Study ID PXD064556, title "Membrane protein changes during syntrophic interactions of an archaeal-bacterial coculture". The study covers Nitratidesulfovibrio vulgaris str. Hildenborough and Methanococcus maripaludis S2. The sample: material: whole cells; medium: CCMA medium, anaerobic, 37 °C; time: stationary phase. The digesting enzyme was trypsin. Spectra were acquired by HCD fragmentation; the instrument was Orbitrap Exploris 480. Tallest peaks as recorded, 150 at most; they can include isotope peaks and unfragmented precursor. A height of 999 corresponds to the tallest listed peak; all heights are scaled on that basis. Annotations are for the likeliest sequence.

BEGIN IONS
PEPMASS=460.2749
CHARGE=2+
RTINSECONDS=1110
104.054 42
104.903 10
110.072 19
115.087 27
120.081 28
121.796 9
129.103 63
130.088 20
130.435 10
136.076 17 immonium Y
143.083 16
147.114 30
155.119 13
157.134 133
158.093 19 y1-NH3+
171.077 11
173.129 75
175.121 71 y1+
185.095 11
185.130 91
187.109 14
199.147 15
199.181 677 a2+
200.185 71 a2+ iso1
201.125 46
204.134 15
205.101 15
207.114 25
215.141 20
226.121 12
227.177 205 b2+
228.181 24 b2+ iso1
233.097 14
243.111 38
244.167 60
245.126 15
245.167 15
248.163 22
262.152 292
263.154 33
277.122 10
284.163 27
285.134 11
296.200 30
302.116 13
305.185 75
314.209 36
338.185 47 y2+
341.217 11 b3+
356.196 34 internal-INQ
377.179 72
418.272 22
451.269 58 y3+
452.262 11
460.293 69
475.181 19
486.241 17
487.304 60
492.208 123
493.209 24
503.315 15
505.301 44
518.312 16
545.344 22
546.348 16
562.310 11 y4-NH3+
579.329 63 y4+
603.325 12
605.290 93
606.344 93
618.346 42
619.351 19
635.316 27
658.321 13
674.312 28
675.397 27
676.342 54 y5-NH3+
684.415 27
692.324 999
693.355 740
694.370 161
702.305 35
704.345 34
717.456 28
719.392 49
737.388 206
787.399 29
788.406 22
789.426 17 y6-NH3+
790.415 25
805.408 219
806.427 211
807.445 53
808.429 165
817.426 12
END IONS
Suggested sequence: LINQIYR
Confidence: very likely, 95%
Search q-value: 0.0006
Source protein: Ribonuclease J (rnj, Q72DQ3)
Residues: 346-352
Organism: Nitratidesulfovibrio vulgaris
Measured neutral mass: 918.535 Da
Looks chimeric with: IAMTSITGK (2+, m/z 461.26): 147.114 y1+, 185.130 b2+, 204.134 y2+, 305.185 y3+, 418.272 y4+, 505.301 y5+, 737.388 y7+, 808.429 y8+